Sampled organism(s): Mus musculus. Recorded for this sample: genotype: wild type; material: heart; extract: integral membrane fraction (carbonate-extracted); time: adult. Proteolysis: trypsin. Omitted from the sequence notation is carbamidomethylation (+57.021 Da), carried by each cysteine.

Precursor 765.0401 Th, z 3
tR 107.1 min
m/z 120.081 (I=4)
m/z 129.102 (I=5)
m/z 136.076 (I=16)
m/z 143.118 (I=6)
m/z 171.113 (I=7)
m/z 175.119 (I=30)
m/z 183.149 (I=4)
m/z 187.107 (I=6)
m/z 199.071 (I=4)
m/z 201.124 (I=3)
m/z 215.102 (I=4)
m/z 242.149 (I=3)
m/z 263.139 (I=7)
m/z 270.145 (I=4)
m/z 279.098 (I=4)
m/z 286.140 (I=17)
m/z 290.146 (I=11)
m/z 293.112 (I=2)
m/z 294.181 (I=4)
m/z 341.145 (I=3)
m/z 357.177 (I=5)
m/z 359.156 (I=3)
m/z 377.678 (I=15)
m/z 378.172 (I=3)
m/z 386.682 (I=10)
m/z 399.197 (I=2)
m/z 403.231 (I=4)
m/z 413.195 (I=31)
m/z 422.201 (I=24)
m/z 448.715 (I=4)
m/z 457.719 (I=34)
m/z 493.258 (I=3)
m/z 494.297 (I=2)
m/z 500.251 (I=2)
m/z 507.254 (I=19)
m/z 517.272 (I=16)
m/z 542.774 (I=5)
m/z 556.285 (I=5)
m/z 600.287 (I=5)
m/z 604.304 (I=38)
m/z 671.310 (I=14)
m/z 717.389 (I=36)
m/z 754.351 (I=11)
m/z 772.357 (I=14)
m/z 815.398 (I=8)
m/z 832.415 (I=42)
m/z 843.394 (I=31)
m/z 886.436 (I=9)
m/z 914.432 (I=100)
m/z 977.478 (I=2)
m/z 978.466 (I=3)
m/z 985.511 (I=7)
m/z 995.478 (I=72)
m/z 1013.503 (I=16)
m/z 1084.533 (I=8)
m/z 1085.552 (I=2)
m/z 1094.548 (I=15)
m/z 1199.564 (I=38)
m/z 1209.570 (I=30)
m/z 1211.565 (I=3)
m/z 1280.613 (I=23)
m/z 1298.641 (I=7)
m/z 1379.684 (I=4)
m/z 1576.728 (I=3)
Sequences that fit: {"RGT[+27.9949]GGVDTAAVADVYDISNIDR": "45%", "[+27.9949]-RGTGGVDTAAVADVYDISNIDR": "25%"}
Positional isomers that this scan does not fully resolve.
Precursor neutral mass: 2292.098 Da
Ion assignments, taking the likeliest candidate:
- 175.119: y1 +R
- 290.146: y2 +D
- 403.231: y3 +I
- 517.272: y4 +N
- 604.304: y5 +S
- 717.389: y6 +I
- 832.415: y7 +D
- 995.478: y8 +Y
- 1094.548: y9 +V
- 1209.570: y10 +D
- 1280.613: y11 +A
- 1379.684: y12 +V
- 556.285: b6
- 671.310: b7 +D
- 772.357: b8 +T
- 386.682: b8++
- 843.394: b9 +A
- 422.201: b9++
- 914.432: b10 +A
- 457.719: b10++
- 1013.503: b11 +V
- 507.254: b11++
- 1084.533: b12 +A
- 542.774: b12++
- 1199.564: b13 +D
- 600.287: b13++
- 1298.641: b14 +V
- 1576.728: b16 +YD
- 500.251: y4-NH3
- 754.351: b8-H2O
- 377.678: b8-H2O++
- 378.172: b8-NH3++
- 413.195: b9-H2O++
- 448.715: b10-H2O++
- 815.398: a9
- 886.436: a10
- 985.511: a11
- 143.118: int(AV-CO)
- 171.113: int(AV)
- 187.107: int(VD-CO)
- 201.124: int(IS)
- 215.102: int(VD)
- 242.149: int(AAV)
- 263.139: int(VY)
- 279.098: int(YD)
- 286.140: int(VAD)
- 357.177: int(AVAD)
- 359.156: int(DTAA)
- 136.076: immonium Y